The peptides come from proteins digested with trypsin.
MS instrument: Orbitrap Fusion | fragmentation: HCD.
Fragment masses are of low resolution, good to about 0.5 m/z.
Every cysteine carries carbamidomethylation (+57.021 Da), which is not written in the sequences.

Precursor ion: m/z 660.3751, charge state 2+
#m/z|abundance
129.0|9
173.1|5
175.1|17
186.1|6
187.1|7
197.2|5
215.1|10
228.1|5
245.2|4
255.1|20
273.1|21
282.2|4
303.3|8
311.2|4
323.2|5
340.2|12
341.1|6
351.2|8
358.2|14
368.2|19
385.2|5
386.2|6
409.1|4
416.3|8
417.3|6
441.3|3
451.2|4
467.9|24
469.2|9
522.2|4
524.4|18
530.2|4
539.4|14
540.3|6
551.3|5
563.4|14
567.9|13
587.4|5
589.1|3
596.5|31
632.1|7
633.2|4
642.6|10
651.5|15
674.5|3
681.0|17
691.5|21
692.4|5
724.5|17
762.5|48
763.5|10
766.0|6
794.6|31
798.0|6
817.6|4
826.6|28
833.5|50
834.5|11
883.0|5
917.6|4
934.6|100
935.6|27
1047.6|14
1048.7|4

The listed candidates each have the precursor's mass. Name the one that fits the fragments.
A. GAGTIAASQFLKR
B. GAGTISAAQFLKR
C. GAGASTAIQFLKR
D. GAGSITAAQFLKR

GAGSITAAQFLKR, option D. Matches among the b and y ions: 10 for A, 13 for B, 10 for C and 19 for D.

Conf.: 99%
Ion assignments:
mz,ion
129.0,b2
175.1,y1
186.1,b3
245.2,a4
255.1,b4-H2O
273.1,b4
303.3,y2
358.2,a5
368.2,b5-H2O
386.2,b5
416.3,y3
467.9,y8²⁺
469.2,b6-H2O
524.4,y9²⁺
563.4,y4
567.9,y10²⁺
596.5,y11²⁺
632.1,y12²⁺
651.5,precursor-H2O²⁺
674.5,y5-NH3
691.5,y5
692.4,y5 M+1
762.5,y6
763.5,y6 M+1
833.5,y7
834.5,y7 M+1
917.6,y8-NH3
934.6,y8
935.6,y8 M+1
1047.6,y9
1048.7,y9 M+1